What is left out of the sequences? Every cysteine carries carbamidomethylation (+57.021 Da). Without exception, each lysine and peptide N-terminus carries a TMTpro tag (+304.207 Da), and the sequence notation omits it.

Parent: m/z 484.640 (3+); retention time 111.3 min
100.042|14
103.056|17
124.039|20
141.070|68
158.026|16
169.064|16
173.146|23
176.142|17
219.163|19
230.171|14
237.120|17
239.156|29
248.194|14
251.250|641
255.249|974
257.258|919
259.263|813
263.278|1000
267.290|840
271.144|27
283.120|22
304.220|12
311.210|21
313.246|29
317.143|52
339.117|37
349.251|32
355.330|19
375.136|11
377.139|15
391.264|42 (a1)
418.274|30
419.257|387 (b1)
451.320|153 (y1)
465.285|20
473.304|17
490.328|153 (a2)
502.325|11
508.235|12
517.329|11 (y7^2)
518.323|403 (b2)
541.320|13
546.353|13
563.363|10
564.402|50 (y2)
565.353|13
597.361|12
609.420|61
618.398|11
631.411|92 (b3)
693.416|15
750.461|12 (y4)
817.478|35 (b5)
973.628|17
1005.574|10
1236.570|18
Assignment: NVLADALK, probability 99%
Mods: only the fixed ones; Elemental formula: C53[13C]14H116N12[15N]4O18; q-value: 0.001; Residues the ladder does not order: none

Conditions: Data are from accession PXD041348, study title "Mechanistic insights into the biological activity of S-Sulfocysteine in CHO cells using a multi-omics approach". Sample source (organism): Cricetulus griseus. Cell pellets lysed in RIPA, reduced/alkylated, on-bead trypsin digestion (KingFisher), TMTpro 16plex labeling, mixed, high-pH reversed-phase fractionation; nanoLC on Aurora C18 column with timsTOF Pro in DDA-PASEF positive mode. Experimental condition: run type: fraction series; strain: CHO-K1 GS; material: cells; extract: tryptic peptides, high pH reversed-phase fraction; fraction: fraction 3. Enzymatic digestion was performed using trypsin. Instrument = timsTOF Pro.